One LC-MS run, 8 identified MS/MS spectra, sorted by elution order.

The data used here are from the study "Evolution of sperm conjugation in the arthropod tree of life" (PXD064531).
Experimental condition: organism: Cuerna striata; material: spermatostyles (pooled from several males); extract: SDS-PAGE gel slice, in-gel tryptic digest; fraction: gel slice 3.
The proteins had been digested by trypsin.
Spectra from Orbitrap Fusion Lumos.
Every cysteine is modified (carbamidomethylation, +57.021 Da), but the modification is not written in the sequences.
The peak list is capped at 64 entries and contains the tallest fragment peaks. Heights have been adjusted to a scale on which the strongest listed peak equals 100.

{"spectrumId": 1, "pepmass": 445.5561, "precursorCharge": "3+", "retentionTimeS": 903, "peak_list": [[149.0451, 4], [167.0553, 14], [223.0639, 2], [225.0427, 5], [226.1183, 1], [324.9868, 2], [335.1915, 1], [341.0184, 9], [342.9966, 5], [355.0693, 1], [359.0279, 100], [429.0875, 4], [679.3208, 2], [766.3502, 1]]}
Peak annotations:
mz,ion
335.1915,y3
679.3208,y6
766.3502,y7
226.1183,b2-NH3
Peptide: NKPQTSSEQSTK
Match confidence: 90%
Competing matches: none in contention

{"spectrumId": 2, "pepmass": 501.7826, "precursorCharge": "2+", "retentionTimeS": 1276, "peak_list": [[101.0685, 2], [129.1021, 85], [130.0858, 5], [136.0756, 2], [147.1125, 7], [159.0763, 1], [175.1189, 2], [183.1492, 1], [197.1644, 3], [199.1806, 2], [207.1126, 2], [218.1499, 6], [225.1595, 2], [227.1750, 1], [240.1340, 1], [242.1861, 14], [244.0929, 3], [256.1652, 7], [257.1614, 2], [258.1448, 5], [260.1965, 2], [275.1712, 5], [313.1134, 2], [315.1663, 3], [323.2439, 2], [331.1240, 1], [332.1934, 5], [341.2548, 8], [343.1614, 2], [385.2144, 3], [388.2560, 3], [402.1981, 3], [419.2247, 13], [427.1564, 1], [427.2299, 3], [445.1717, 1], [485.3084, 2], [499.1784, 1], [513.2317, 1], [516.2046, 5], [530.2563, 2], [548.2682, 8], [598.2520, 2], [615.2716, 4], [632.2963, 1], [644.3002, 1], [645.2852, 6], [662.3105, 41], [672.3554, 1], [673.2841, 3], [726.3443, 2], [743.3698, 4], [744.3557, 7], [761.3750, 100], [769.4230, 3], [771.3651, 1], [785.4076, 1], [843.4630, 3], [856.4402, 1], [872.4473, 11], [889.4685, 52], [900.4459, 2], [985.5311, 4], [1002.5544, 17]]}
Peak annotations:
mz,ion
147.1125,y1
218.1499,y2
332.1934,y3
419.2247,y4
548.2682,y5
662.3105,y6
761.3750,y7
889.4685,y8
242.1861,b2
341.2548,b3
785.4076,b7
129.1021,y1-H2O
130.0858,y1-NH3
315.1663,y3-NH3
402.1981,y4-NH3
530.2563,y5-H2O
644.3002,y6-H2O
645.2852,y6-NH3
743.3698,y7-H2O
744.3557,y7-NH3
872.4473,y8-NH3
225.1595,b2-NH3
323.2439,b3-H2O
1002.5544,prec
244.0929,int. NE
313.1134,int. NES-H2O
331.1240,int. NES
343.1614,int. VNE
Peptide: LKVNESNAK
Match confidence: 99%
Competing matches: none in contention

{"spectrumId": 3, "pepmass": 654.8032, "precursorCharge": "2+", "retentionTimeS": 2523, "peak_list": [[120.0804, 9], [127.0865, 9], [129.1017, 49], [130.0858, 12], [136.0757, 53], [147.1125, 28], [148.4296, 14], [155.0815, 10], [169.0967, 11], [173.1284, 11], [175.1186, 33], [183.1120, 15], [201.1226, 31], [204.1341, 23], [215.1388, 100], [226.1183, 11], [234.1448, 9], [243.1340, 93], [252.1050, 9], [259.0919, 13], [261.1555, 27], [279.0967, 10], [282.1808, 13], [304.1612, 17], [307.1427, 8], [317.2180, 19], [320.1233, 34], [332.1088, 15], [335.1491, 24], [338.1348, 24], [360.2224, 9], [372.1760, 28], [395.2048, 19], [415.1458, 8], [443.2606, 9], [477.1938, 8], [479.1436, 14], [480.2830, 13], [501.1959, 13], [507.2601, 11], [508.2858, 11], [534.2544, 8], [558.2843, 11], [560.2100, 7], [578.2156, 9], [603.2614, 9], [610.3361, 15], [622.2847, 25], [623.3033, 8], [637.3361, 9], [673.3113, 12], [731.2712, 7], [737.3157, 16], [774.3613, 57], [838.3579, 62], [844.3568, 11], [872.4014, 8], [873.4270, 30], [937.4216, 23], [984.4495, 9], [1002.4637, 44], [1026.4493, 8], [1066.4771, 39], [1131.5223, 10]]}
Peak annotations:
mz,ion
147.1125,y1
261.1555,y2
360.2224,y3
507.2601,y4
622.2847,y5
737.3157,y6
838.3579,y7
937.4216,y8
1066.4771,y9
243.1340,b2
372.1760,b3
129.1017,y1-H2O
130.0858,y1-NH3
443.2606,y4-CH4SO
558.2843,y5-CH4SO
673.3113,y6-CH4SO
774.3613,y7-CH4SO
873.4270,y8-CH4SO
1131.5223,y10-CH4SO
984.4495,b9-CH4SO
215.1388,a2
332.1088,int. TDD
479.1436,int. TDDM[Oxidation]
Peptide: LEEVTDDM[Oxidation]VNK
Match confidence: 99%
Competing matches: none in contention

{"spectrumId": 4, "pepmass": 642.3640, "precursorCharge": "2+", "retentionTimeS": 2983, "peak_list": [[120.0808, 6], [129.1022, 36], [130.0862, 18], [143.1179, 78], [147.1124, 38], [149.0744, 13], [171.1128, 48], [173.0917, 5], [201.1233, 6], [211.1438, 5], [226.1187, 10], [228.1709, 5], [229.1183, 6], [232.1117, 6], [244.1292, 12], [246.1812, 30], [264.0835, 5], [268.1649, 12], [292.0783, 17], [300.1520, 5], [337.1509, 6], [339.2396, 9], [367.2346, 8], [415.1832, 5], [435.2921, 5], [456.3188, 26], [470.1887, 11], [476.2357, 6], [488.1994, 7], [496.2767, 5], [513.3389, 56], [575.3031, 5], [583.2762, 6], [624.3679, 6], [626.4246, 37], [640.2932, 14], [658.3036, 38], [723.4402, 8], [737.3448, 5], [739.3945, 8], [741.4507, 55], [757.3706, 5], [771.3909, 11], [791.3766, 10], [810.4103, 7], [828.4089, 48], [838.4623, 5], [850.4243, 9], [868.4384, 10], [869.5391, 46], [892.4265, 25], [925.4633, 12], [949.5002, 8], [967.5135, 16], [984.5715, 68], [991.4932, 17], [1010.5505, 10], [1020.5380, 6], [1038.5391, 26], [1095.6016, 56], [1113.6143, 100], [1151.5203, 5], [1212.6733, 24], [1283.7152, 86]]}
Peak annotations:
mz,ion
147.1124,y1
246.1812,y2
456.3188,y4
513.3389,y5
626.4246,y6
741.4507,y7
869.5391,y8
984.5715,y9
1113.6143,y10
1212.6733,y11
171.1128,b2
300.1520,b3
415.1832,b4
658.3036,b6
771.3909,b7
828.4089,b8
925.4633,b9
1038.5391,b10
129.1022,y1-H2O
130.0862,y1-NH3
228.1709,y2-H2O
723.4402,y7-H2O
1095.6016,y10-H2O
640.2932,b6-H2O
1020.5380,b10-H2O
143.1179,a2
1010.5505,a10
1283.7152,prec
201.1233,int. VE-CO
211.1438,int. PL
229.1183,int. VE
244.1292,int. DK
268.1649,int. IGP
367.2346,int. GPLV
488.1994,int. EDKD
Peptide: AVEDKDIGPLVK
Match confidence: 99%
Competing matches: none in contention

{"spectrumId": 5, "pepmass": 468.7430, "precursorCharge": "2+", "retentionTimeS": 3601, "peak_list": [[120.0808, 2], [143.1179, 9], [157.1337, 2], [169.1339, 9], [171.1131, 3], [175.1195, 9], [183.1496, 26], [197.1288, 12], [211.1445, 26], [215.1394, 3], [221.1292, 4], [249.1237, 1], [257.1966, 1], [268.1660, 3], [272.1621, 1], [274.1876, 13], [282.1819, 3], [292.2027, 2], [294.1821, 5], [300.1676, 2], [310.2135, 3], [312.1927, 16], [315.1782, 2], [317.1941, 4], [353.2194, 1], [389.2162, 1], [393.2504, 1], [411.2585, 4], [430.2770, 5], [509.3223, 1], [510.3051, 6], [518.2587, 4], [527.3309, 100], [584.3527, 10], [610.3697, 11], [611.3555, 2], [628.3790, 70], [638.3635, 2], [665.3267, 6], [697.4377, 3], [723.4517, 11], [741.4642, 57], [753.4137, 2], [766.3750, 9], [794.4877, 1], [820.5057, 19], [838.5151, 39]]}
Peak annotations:
mz,ion
175.1195,y1
274.1876,y2
389.2162,y3
518.2587,y4
665.3267,y5
766.3750,y6
171.1131,b2
272.1621,b3
143.1179,a2
120.0808,immonium F
Peptide: GITFEDVR
Match confidence: 90%
Competing matches: none in contention
Another precursor seems to contribute: VPLTPLAAR (2+), giving b2 197.1288, b3 310.2135, y3 317.1941, b4 411.2585, y4 430.2770, y5 527.3309, y6 628.3790, y7 741.4642, y8 838.5151

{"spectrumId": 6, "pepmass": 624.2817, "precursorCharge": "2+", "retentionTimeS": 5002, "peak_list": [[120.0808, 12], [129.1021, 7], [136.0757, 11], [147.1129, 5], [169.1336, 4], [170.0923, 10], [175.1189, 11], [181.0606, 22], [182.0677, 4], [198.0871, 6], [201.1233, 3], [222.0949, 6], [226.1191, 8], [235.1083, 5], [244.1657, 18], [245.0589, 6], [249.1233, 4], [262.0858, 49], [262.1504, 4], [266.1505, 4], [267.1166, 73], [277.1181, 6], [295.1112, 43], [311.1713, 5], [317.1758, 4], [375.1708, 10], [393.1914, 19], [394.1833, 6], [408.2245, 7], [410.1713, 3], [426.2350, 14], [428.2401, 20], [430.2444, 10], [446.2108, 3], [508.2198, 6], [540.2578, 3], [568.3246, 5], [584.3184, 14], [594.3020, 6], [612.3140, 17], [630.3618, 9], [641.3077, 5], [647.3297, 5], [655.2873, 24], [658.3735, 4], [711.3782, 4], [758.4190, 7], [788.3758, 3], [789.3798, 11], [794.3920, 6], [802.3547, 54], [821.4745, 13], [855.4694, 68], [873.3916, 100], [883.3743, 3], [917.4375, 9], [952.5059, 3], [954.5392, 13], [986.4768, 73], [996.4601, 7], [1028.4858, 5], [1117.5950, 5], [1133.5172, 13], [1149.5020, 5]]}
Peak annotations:
mz,ion
175.1189,y1
262.1504,y2
393.1914,y3
508.2198,y4
655.2873,y5
802.3547,y6
873.3916,y7
986.4768,y8
1133.5172,y9
262.0858,b2
375.1708,b3
446.2108,b4
198.0871,b2-CH4SO
245.0589,b2-NH3
311.1713,b3-CH4SO
410.1713,int. FFD
120.0808,immonium F
Peptide: NM[Oxidation]IAFFDMSR
Match confidence: 99%
Competing matches: none in contention
Another precursor seems to contribute: MYVPQSLWPK (2+), giving y1 147.1129, y2 244.1657, b2 295.1112, y3 430.2444, y5 630.3618, y6 758.4190, y7 855.4694, y8 954.5392

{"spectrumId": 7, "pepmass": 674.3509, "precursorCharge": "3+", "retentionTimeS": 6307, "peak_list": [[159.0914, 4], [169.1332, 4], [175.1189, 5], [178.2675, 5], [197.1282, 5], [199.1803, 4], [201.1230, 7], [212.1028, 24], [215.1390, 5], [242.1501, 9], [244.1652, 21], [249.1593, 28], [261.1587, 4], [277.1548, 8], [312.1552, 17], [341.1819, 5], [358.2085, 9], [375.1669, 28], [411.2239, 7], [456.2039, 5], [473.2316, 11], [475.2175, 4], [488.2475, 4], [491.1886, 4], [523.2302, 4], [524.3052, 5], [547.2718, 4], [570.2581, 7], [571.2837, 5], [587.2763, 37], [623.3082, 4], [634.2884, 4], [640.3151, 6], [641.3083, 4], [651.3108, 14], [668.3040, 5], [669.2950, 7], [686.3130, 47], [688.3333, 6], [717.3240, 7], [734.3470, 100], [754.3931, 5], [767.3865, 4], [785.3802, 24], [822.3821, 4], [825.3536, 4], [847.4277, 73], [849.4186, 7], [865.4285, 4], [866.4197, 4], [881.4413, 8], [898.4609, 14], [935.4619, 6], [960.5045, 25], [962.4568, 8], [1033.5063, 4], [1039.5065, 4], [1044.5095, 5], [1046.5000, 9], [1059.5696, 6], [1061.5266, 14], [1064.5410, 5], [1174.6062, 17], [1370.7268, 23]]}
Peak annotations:
mz,ion
244.1652,y2
358.2085,y3
473.2316,y4
587.2763,y5
734.3470,y6
960.5045,y8
1059.5696,y9
1370.7268,y12
767.3865,y13²⁺
277.1548,b2
488.2475,b4
651.3108,b5
847.4277,b7
962.4568,b8
1061.5266,b9
1174.6062,b10
341.1819,y3-NH3
456.2039,y4-NH3
570.2581,y5-NH3
717.3240,y6-NH3
634.2884,b5-NH3
1044.5095,b9-NH3
249.1593,a2
169.1332,int. PV-CO
197.1282,int. PV
212.1028,int. PN
261.1587,int. LF
312.1552,int. PVD
375.1669,int. YPN
411.2239,int. PVDV
475.2175,int. YPVD
491.1886,int. FNDN
524.3052,int. PVDVL
571.2837,int. PNYPV
686.3130,int. PNYPVD
Peptide: LYPNYPVDVLLFNDNPK
Match confidence: 99%
Competing matches: none in contention

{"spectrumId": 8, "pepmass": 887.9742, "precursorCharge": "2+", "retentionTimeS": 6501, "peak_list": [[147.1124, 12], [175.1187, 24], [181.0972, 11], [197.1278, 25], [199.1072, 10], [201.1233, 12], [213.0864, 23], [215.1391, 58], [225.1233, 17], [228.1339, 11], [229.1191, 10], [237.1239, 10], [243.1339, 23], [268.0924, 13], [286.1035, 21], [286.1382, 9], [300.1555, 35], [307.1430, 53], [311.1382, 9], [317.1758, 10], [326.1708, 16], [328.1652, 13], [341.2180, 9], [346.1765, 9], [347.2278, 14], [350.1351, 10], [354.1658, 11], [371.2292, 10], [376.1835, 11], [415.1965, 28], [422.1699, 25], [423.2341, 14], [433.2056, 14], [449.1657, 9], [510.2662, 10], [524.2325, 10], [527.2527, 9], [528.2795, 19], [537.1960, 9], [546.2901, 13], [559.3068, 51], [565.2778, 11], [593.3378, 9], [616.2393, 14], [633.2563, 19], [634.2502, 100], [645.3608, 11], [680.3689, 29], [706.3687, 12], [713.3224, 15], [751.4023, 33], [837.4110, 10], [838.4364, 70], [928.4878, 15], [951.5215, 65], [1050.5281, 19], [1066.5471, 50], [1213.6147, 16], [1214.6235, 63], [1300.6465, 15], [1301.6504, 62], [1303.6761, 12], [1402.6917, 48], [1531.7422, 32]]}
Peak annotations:
mz,ion
147.1124,y1
347.2278,y3
559.3068,y5
706.3687,y6
837.4110,y7
1050.5281,y9
300.1555,b3
Peptide: LADVLNVNVMFPDISK
Match confidence: 90%
Competing matches: none in contention